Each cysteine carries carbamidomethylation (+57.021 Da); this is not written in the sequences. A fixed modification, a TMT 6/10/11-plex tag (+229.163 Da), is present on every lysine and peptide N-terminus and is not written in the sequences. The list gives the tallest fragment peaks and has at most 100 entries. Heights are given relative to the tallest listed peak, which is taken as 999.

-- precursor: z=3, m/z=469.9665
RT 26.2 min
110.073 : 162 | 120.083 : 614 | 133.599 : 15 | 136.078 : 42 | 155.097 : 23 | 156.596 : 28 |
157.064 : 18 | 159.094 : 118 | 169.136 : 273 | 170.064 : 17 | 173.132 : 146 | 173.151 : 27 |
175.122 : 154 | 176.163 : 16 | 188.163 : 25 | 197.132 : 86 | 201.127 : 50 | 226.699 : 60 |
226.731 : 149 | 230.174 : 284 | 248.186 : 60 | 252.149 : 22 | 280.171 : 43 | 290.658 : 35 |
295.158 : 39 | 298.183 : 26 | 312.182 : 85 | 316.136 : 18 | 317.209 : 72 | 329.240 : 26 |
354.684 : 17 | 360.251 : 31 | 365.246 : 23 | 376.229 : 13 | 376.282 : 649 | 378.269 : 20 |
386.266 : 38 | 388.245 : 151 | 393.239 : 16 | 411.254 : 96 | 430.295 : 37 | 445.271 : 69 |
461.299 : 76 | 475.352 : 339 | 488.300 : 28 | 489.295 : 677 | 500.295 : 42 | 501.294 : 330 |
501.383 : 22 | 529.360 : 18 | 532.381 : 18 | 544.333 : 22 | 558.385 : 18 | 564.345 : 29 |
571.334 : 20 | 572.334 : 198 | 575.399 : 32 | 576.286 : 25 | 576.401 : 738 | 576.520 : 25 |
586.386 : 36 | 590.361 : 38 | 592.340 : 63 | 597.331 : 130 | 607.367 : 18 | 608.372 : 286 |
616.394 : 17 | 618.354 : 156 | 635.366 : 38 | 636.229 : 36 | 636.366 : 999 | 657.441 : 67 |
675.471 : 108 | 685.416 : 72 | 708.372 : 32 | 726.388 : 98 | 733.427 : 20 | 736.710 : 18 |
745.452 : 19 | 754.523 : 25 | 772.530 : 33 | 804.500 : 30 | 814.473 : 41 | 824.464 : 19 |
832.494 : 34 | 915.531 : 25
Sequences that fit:
- SATFPVTVK - 0.99
Monoisotopic mass: 1406.8539 Da
Precursor error: +16.9 ppm
Bonds covered: 8 of 8
Precursor neutral mass: 1406.878 Da
Specificity: one end was not made by the enzyme
Order not shown by the fragments: none
Matched peaks: 376.28 -> y1, 475.35 -> y2, 576.40 -> y3, 675.47 -> y4, 772.53 -> y5, 317.21 -> b1, 388.25 -> b2, 489.30 -> b3, 636.37 -> b4, 733.43 -> b5, 832.49 -> b6, 558.39 -> y3-H2O, 618.35 -> b4-H2O, 814.47 -> b6-H2O, 915.53 -> b7-H2O, 360.25 -> a2, 461.30 -> a3, 608.37 -> a4, 804.50 -> a6, 169.14 -> PV-CO internal, 173.13 -> VT-CO internal, 197.13 -> PV internal, 201.13 -> VT internal, 280.17 -> PVT-H2O internal, 298.18 -> PVT internal, 120.08 -> imm. F, 230.17 -> intact tag

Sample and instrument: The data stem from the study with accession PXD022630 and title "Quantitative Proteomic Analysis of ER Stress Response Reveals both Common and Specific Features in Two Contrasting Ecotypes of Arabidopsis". The sample is from Arabidopsis thaliana. Enzymatic digestion was performed using trypsin. Acquisition: HCD on Q Exactive.